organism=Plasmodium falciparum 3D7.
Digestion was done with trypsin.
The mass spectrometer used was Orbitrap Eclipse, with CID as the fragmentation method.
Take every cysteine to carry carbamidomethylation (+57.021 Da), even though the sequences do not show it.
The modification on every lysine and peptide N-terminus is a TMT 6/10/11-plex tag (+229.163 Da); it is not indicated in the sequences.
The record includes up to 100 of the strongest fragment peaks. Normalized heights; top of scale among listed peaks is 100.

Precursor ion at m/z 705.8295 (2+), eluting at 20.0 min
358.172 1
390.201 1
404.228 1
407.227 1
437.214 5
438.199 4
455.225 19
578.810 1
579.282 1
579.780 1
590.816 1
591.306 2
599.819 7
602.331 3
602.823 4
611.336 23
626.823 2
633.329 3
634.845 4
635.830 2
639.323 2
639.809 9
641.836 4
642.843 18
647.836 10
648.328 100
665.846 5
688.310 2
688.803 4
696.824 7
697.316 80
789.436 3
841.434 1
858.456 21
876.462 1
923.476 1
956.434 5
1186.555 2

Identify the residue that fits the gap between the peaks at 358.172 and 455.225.
The spacing comes out at 97.053. That corresponds to proline (P), residue mass 97.053.

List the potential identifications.
CSRRS[+79.9663]PPQN (secure)

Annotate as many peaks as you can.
{"358.172": "y3", "390.201": "b1", "437.214": "y4-H2O", "438.199": "y4-NH3", "455.225": "y4", "590.816": "b8-H3PO4²⁺", "633.329": "b3", "696.824": "prec-H2O²⁺", "697.316": "prec-NH3²⁺", "789.436": "b4", "858.456": "b5-H3PO4", "923.476": "y8-H3PO4", "956.434": "b5"}

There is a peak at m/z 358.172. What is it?
m/z 358.172 is assigned as y3, that is, the last 3 residues (PQN), charge 1+.